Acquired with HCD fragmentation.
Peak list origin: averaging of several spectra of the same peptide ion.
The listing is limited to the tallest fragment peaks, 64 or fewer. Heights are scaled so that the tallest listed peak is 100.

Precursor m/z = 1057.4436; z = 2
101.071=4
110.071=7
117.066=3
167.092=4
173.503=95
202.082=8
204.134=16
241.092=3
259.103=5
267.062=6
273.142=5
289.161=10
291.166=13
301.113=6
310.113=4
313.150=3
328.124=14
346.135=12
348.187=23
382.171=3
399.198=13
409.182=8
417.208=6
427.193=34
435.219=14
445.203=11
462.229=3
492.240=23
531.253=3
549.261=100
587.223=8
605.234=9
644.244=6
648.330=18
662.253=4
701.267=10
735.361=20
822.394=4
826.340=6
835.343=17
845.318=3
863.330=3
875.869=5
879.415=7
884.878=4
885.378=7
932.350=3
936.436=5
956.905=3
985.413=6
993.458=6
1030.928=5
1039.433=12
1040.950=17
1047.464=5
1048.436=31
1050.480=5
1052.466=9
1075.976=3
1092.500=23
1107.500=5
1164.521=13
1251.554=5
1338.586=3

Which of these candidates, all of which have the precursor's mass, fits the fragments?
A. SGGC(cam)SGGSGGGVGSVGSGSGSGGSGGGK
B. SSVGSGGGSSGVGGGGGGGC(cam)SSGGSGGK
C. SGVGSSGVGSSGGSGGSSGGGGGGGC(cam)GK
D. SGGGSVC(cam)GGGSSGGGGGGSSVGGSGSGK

D fits best. For the b and y ions, the match counts are 6 for A, 4 for B, 2 for C and 28 for D.

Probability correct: 99%
Marked peaks: a2 at 117.066, b3 at 202.082, y2 at 204.134, b4-H2O at 241.092, b4 at 259.103, y3 at 291.166, b5-H2O at 328.124, b5 at 346.135, y4 at 348.187, y5-H2O at 417.208, b6-H2O at 427.193, y5 at 435.219, b6 at 445.203, y6 at 492.240, y7-H2O at 531.253, y7 at 549.261, b7-H2O at 587.223, b7 at 605.234, b8-H2O at 644.244, y8 at 648.330, b8 at 662.253, b9-H2O at 701.267, y9 at 735.361, y10 at 822.394, y22-H2O^2 at 826.340, y22^2 at 835.343, b11-H2O at 845.318, b11 at 863.330, y23-H2O^2 at 875.869, y11 at 879.415, y23^2 at 884.878, y23^2+i at 885.378, b12-H2O at 932.350, y12 at 936.436, y25^2 at 956.905, y26^2 at 985.413, y13 at 993.458, p-H2O^2 at 1048.436, y14 at 1050.480, y15 at 1107.500, y16 at 1164.521, y17 at 1251.554, y18 at 1338.586